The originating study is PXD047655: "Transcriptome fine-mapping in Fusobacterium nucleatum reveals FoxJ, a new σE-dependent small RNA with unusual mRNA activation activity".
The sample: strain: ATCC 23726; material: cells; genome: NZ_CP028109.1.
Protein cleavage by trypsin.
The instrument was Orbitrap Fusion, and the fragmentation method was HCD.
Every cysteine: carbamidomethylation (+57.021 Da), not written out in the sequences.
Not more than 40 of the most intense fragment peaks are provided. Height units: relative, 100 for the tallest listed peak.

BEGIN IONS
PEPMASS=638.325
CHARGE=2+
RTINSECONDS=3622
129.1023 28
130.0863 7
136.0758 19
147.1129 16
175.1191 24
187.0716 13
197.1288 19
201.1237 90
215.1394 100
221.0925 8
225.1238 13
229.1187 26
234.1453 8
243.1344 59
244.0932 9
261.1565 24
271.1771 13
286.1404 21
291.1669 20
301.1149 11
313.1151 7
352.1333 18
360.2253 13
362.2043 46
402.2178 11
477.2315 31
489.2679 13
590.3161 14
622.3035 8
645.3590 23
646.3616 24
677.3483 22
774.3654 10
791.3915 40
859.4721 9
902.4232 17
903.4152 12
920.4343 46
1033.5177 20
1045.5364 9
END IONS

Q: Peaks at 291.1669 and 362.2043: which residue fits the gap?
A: Taking the difference yields 71.0374, in agreement with alanine (A), residue mass 71.0371.

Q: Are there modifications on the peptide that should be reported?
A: No reportable modification.

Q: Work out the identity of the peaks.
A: 147.1129 (y1), 234.1453 (y2), 291.1669 (y3), 362.2043 (y4), 477.2315 (y5), 590.3161 (y6), 677.3483 (y7), 791.3915 (y8), 920.4343 (y9), 1033.5177 (y10), 243.1344 (b2), 129.1023 (y1-H2O), 130.0863 (y1-NH3), 774.3654 (y8-NH3), 902.4232 (y9-H2O), 903.4152 (y9-NH3), 225.1238 (b2-H2O), 215.1394 (a2), 187.0716 (internal DA), 201.1237 (internal SL), 244.0932 (internal EN)

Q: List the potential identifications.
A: ELIENSLDAGSK (confidence 99%)
Probable second peptide in the scan: DLGENVGVEVNK, 2+, precursor 636.83. Ions: 229.1187 (b2), 261.1565 (y2), 286.1404 (b3), 360.2253 (y3), 489.2679 (y4), 645.3590 (y6)